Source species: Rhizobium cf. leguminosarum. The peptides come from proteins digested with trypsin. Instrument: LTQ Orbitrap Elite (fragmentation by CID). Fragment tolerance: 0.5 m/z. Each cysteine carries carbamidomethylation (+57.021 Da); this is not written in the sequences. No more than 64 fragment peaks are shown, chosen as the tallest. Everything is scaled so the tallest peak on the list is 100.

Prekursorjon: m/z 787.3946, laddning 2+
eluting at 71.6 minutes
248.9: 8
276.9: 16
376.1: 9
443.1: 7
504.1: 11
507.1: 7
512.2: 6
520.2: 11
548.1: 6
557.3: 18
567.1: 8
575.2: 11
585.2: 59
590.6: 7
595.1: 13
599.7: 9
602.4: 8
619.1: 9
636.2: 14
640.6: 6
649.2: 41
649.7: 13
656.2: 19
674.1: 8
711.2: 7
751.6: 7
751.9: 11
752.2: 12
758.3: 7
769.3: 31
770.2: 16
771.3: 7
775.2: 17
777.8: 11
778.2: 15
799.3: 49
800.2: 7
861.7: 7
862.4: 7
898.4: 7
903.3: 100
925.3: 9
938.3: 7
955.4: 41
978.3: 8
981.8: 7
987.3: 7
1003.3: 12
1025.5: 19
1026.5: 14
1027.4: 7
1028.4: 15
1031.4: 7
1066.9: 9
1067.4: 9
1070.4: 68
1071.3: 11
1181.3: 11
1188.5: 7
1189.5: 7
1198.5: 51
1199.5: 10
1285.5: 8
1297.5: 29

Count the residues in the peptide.
14 residues.

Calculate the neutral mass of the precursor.
It is 1572.775 Da, since (m/z − 1.00728) × 2 gives that value.

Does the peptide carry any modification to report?
None to report.

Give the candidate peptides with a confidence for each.
LYVQDGVYEAFAAK
Estimated confidence: 99%

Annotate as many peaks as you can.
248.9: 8 a2+
276.9: 16 unknown
376.1: 9 b3+
443.1: 7 unknown
504.1: 11 b4+
507.1: 7 y5+
512.2: 6 unknown
520.2: 11 unknown
548.1: 6 unknown
557.3: 18 unknown
567.1: 8 unknown
575.2: 11 unknown
585.2: 59 unknown
590.6: 7 unknown
595.1: 13 unknown
599.7: 9 y11++
602.4: 8 unknown
619.1: 9 b5+
636.2: 14 y6+
640.6: 6 unknown
649.2: 41 y12++
649.7: 13 unknown
656.2: 19 unknown
674.1: 8 unknown
711.2: 7 unknown
751.6: 7 unknown
751.9: 11 unknown
752.2: 12 unknown
758.3: 7 b7-NH3+
769.3: 31 unknown
770.2: 16 unknown
771.3: 7 unknown
775.2: 17 b7+
777.8: 11 unknown
778.2: 15 precursor-H2O++
799.3: 49 y7+
800.2: 7 y7+ 13C
861.7: 7 unknown
862.4: 7 unknown
898.4: 7 y8+
903.3: 100 unknown
925.3: 9 unknown
938.3: 7 unknown
955.4: 41 y9+
978.3: 8 unknown
981.8: 7 unknown
987.3: 7 unknown
1003.3: 12 unknown
1025.5: 19 unknown
1026.5: 14 unknown
1027.4: 7 unknown
1028.4: 15 unknown
1031.4: 7 unknown
1066.9: 9 unknown
1067.4: 9 b9+
1070.4: 68 y10+
1071.3: 11 y10+ 13C
1181.3: 11 unknown
1188.5: 7 unknown
1189.5: 7 unknown
1198.5: 51 y11+
1199.5: 10 y11+ 13C
1285.5: 8 b11+
1297.5: 29 y12+

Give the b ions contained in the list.
b3, b4, b5, b7, b9 and b11.